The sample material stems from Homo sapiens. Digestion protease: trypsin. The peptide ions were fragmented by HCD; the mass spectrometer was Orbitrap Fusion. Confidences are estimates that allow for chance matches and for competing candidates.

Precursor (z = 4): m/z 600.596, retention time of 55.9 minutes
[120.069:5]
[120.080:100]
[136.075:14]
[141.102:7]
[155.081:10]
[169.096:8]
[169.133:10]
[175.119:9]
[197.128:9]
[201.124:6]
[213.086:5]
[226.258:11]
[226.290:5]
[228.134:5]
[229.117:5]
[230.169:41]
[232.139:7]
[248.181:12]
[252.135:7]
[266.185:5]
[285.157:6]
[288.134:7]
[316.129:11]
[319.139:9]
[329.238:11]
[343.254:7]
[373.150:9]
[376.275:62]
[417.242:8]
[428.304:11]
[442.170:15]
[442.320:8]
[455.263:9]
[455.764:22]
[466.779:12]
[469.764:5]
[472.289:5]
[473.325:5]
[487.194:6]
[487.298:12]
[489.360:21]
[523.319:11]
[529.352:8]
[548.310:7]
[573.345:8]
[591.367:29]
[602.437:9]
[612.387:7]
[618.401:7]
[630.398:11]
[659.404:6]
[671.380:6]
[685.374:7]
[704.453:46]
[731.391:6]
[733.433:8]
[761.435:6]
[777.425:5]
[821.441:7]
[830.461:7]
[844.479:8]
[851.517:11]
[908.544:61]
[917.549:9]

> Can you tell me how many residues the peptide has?
18 amino acid residues.

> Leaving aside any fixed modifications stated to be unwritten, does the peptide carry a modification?
Yes, it carries a TMT 6/10/11-plex tag on the N-terminus and a TMT 6/10/11-plex tag on K18.

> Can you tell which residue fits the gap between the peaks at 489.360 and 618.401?
The match is glutamate (E): gap 129.041, residue mass 129.043.

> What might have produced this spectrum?
[TMT6plex]-VISTMSVGIDHLALDEIK[TMT6plex], confident

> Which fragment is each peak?
230.169	tag ion
329.238	b1
376.275	y1
442.320	b2
489.360	y2
529.352	b3
612.387	b4-H2O
618.401	y3
630.398	b4
685.374	b11++
733.433	y4
761.435	b5
777.425	b13++
830.461	b6-H2O
917.549	y6

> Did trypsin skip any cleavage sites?
None were missed.

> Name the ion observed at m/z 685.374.
mz=685.374; ion=b11++; description=the first 11 residues (VISTMSVGIDH), charge 2+

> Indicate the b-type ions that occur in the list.
b1, b2, b3, b4, b5, b11 and b13.